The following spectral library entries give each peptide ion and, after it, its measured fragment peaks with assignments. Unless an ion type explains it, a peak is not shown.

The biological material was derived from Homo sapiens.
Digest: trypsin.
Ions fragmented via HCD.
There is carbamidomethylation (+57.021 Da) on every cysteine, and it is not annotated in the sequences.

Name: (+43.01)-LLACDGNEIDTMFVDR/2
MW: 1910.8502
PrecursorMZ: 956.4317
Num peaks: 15
120.081 23 immonium F
129.103 24 a1
157.098 43 b1
175.119 41 y1
229.119 16 int. ID
270.182 100 b2
276.065 25 int. CD
290.147 39 y2
341.220 33 b3
347.103 15 int. ACD
389.216 28 y3
536.285 39 y4
768.372 68 y6
883.402 62 y7
996.483 68 y8
Confidence in the match: 99%

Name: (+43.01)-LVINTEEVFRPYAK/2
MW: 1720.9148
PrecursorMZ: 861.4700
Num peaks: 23
120.081 72 immonium F
129.102 95 a1
130.087 25 y1-NH3
136.076 80 immonium Y
147.113 44 y1
157.097 74 b1
185.165 26 int. VI-CO
201.124 39 y2-NH3
213.161 28 int. VI
228.135 28 int. IN
256.166 100 b2
478.266 29 y4
733.883 25 y12 2+
781.431 31 y6
852.935 24 prec-NH3 2+
853.441 28 prec-NH3 2+ 13C
880.495 27 y7
1009.541 39 y8
1138.581 40 y9
1239.634 46 y10
1336.658 55 y11-NH3
1353.672 79 y11
1466.760 42 y12
Confidence in the match: 99%